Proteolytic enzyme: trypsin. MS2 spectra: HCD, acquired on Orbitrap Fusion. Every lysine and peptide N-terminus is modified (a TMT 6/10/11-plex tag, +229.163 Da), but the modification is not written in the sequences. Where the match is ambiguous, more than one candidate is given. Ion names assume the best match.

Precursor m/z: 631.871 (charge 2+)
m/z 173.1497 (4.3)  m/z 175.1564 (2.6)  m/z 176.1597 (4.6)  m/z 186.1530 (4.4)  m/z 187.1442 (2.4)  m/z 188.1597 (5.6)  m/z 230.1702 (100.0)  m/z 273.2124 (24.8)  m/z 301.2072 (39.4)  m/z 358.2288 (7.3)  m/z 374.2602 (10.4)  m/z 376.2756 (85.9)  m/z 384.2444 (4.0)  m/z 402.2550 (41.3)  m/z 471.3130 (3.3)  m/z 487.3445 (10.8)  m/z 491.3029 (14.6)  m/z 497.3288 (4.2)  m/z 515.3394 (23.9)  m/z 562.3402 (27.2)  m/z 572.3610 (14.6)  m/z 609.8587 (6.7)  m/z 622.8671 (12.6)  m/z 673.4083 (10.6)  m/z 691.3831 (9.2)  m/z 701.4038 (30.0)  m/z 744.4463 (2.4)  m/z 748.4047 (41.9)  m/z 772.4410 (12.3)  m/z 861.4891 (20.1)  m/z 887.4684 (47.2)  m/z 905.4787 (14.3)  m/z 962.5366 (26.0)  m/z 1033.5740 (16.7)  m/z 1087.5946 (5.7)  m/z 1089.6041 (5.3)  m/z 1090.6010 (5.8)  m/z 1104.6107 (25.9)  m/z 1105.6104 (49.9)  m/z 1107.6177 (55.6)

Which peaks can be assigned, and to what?
* 230.1702 = intact tag
* 376.2756 = y1
* 887.4684 = b7
* 748.4047 = y5
* 402.2550 = b2
* 301.2072 = b1
* 701.4038 = b5
* 562.3402 = y3
* 962.5366 = y7
* 273.2124 = a1
* 515.3394 = b3
* 861.4891 = y6
* 491.3029 = y2
* 572.3610 = b4
* 622.8671 = p-H2O++
* 772.4410 = b6
* 487.3445 = a3
* 673.4083 = a5
* 374.2602 = a2
* 691.3831 = y4
* 497.3288 = b3-H2O
* 384.2444 = b2-H2O
* 744.4463 = a6

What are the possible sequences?
ATLGEADK (99%)

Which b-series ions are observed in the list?
b1, b2, b3, b4, b5, b6 and b7.

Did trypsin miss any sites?
None present.

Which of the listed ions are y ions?
y1, y2, y3, y4, y5, y6 and y7.

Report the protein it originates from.
Alpha-actinin, sarcomeric (Actn, P18091), residues 588 to 595.